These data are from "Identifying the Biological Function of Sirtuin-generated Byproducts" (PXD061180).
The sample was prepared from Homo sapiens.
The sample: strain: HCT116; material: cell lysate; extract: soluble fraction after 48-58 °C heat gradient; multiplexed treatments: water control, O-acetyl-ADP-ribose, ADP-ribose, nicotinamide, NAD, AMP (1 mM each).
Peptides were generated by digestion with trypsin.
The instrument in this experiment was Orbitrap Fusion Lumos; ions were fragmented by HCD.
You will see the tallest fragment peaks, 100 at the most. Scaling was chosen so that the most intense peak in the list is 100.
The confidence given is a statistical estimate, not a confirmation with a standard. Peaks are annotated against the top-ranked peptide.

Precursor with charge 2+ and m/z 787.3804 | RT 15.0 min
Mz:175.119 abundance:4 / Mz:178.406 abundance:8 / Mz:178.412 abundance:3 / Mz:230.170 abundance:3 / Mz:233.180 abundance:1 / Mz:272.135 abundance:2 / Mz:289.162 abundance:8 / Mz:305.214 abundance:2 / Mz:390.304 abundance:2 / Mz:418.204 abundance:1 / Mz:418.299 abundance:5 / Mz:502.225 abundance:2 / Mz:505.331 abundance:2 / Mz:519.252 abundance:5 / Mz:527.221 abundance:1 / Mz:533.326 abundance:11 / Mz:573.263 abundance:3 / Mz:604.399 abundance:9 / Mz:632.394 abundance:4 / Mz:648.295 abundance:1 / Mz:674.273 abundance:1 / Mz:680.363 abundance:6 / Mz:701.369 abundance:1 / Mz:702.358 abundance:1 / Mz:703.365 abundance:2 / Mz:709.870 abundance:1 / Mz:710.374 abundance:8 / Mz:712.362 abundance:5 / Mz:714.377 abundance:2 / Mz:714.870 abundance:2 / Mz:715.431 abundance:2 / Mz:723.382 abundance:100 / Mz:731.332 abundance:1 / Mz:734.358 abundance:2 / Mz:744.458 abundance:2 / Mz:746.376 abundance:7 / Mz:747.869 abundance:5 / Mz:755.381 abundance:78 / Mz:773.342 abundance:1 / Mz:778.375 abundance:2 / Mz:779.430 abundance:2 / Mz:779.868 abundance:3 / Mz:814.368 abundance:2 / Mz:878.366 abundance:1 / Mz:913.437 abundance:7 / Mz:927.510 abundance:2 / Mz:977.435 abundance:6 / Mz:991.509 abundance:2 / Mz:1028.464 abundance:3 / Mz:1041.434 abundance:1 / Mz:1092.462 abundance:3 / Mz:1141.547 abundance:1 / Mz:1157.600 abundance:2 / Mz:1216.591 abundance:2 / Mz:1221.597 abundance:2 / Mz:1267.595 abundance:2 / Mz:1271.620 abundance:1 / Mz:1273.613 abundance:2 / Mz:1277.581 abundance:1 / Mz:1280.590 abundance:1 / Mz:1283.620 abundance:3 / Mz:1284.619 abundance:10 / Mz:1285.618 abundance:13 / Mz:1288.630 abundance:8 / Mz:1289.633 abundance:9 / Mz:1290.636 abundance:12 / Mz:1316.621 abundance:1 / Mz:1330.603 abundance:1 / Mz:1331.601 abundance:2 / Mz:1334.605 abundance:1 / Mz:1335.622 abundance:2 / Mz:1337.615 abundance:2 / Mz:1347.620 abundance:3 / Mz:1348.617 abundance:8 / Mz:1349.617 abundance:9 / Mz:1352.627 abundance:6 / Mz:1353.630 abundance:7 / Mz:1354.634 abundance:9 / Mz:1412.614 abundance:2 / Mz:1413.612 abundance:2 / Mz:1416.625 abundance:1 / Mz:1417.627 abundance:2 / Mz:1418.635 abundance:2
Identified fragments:
y1	175.119
y2-NH3	272.135
y2	289.162
cleaved tag	305.214
a1	390.304
y3	418.204
b1	418.299
y4-NH3	502.225
a2	505.331
y4	519.252
b2	533.326
a3	604.399
b3	632.394
y5	648.295
b4-CH4SO	715.431
y6-CH4SO	731.332
precursor-CH4SO^2	755.381
precursor-H2O^2	778.375
b4	779.430
y7-CH4SO	878.366
y8-CH4SO	977.435
b6-CH4SO	991.509
y8	1041.434
y9-CH4SO	1092.462
b8-CH4SO	1221.597
b8-H2O	1267.595
Proposed sequence: (tmtpro)-LDVM(ox)M(ox)ETENR (99%)
Theoretical neutral mass: 1572.7448 Da
Intensity explained: 34%
Backbone bonds with an ion: 9 of 9
Organism: Homo sapiens
Order taken from the database: none